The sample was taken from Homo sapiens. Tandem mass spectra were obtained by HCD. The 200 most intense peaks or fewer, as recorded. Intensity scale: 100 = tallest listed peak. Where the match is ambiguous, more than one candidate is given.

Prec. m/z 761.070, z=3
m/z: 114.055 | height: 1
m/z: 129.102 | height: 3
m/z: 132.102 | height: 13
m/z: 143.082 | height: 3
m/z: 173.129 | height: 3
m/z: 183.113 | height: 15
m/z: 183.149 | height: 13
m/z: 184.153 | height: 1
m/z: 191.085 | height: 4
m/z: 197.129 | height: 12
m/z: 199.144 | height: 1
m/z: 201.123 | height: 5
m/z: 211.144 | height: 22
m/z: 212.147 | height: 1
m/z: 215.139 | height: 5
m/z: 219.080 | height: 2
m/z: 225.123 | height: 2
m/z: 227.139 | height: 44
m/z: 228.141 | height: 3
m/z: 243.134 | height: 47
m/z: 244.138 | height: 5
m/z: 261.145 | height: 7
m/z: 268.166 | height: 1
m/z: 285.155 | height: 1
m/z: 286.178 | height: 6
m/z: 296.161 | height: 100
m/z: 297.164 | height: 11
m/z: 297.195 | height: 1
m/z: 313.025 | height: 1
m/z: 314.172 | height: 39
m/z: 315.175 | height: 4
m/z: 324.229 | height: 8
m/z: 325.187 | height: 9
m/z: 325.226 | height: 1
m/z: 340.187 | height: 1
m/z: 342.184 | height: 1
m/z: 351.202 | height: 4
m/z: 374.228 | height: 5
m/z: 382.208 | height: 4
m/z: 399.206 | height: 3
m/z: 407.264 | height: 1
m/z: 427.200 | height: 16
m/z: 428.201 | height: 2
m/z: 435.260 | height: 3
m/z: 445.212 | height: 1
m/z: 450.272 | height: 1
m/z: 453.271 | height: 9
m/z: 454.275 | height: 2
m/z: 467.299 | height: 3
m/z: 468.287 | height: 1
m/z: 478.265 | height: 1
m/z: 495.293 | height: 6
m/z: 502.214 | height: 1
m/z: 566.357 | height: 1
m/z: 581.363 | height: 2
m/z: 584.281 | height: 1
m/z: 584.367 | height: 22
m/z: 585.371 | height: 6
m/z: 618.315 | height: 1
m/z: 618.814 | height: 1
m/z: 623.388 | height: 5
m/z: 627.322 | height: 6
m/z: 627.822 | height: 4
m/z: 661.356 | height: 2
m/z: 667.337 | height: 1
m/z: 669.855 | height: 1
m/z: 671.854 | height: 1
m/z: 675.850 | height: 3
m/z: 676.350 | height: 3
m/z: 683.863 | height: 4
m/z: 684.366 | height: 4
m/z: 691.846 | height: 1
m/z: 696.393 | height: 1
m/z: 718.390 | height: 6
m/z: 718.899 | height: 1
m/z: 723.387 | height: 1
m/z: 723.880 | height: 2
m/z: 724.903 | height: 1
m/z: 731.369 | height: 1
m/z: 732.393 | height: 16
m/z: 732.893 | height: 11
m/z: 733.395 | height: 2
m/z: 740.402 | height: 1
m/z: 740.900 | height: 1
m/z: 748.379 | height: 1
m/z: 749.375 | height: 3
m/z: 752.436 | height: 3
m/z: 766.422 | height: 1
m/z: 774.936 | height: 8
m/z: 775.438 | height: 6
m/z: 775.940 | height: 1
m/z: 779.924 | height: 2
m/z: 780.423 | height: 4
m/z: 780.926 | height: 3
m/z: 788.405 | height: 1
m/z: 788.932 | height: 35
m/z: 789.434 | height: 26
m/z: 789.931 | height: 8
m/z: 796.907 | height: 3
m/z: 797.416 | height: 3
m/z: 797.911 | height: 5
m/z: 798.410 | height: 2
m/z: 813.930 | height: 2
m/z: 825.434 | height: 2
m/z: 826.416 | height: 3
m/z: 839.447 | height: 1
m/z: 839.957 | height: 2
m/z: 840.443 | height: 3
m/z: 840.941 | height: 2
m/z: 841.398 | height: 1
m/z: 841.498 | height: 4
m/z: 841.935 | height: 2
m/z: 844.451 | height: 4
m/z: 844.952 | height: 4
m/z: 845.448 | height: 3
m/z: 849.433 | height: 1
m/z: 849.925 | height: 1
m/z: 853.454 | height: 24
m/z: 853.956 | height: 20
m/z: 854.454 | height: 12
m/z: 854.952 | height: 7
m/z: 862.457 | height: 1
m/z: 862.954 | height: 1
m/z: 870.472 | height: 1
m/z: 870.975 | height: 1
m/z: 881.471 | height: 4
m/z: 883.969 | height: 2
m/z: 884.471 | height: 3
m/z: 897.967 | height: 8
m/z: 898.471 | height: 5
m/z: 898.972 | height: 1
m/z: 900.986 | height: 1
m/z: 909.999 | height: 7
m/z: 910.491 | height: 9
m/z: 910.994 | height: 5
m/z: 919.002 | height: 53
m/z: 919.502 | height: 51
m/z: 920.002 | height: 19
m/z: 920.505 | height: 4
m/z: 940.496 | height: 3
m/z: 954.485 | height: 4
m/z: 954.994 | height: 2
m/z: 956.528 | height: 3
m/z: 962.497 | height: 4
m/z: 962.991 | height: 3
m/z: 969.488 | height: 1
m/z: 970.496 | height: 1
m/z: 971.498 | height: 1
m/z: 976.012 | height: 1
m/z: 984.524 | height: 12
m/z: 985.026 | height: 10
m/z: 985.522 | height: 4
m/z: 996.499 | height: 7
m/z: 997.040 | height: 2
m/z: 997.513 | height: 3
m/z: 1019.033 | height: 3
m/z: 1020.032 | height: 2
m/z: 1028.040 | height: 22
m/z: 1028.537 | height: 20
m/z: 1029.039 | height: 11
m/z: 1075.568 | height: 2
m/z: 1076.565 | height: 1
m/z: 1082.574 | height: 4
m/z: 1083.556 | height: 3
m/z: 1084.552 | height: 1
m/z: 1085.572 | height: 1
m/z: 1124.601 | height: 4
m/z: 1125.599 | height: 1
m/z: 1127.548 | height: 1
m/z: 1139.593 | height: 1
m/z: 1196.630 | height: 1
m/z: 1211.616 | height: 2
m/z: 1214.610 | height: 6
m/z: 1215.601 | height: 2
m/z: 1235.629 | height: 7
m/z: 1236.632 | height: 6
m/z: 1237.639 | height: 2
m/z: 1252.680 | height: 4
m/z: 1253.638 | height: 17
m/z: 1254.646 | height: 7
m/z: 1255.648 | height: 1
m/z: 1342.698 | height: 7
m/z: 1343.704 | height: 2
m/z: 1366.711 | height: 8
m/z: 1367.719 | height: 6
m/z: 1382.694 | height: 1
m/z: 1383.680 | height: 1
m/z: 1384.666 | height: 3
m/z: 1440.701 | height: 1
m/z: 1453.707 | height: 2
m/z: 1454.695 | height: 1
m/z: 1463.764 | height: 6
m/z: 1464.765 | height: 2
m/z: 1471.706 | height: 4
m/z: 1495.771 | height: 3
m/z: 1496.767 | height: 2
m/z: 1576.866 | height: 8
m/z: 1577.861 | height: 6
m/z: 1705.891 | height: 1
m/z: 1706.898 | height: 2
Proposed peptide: (ac)-ALSMPLNGLKEEDKEPLIEL (0.99)
Calculated mass: 2280.1923 Da | Intensity explained: 60% | Taxon: Homo sapiens | Observed mass: 2280.188 Da | Stretches of unproven order: N7-G8, K14-E15
Fragment assignments: 132.102: y(1), 261.145: y(2), 374.228: y(3), 584.367: y(5), 841.498: y(7), 956.528: y(8), 1085.572: y(9), 1214.610: y(10), 1342.698: y(11), 671.854: y(11)^2, 813.930: y(14)^2, 870.472: y(15)^2, 919.002: y(16)^2, 984.524: y(17)^2, 1028.040: y(18)^2, 723.387: y(19)^3, 114.055: b(1), 227.139: b(2), 314.172: b(3), 445.212: b(4), 826.416: b(8), 1196.630: b(11), 1440.701: b(13), 849.433: b(15)^2, 897.967: b(16)^2, 954.485: b(17)^2, 1075.568: b(19)^2, 243.134: y(2)-H2O, 566.357: y(5)-H2O, 1495.771: y(13)-NH3, 909.999: y(16)-H2O^2, 910.491: y(16)-NH3^2, 976.012: y(17)-NH3^2, 1019.033: y(18)-H2O^2, 296.161: b(3)-H2O, 427.200: b(4)-H2O, 199.144: a(2), 286.178: a(3), 173.129: internal LS-CO, 183.113: internal LS-H2O, 183.149: internal PL-CO, 191.085: internal SM-CO, 201.123: internal LS, 211.144: internal PL, 219.080: internal SM, 285.155: internal LNG, 324.229: internal PLI, 325.187: internal PLN, 340.187: internal EPL, 342.184: internal MPL, 382.208: internal PLNG, 453.271: internal EPLI, 495.293: internal PLNGL, 502.214: internal KEED, 623.388: internal PLNGLK, 184.153: internal PL-CO M+1, 212.147: internal PL M+1, 228.141: b(2) M+1, 244.138: y(2)-H2O M+1, 297.164: b(3)-H2O M+1, 315.175: b(3) M+1, 428.201: b(4)-H2O M+1, 454.275: internal EPLI M+1, 585.371: y(5) M+1, 870.975: y(15)^2 M+1, 898.471: b(16)^2 M+1, 898.972: b(16)^2 M+2, 910.994: y(16)-NH3^2 M+1, 919.502: y(16)^2 M+1, 920.002: y(16)^2 M+2, 920.505: y(16)^2 M+3, 954.994: b(17)^2 M+1, 985.026: y(17)^2 M+1, 985.522: y(17)^2 M+2, 1028.537: y(18)^2 M+1, 1029.039: y(18)^2 M+2, 1343.704: y(11) M+1, 1496.767: y(13)-NH3 M+1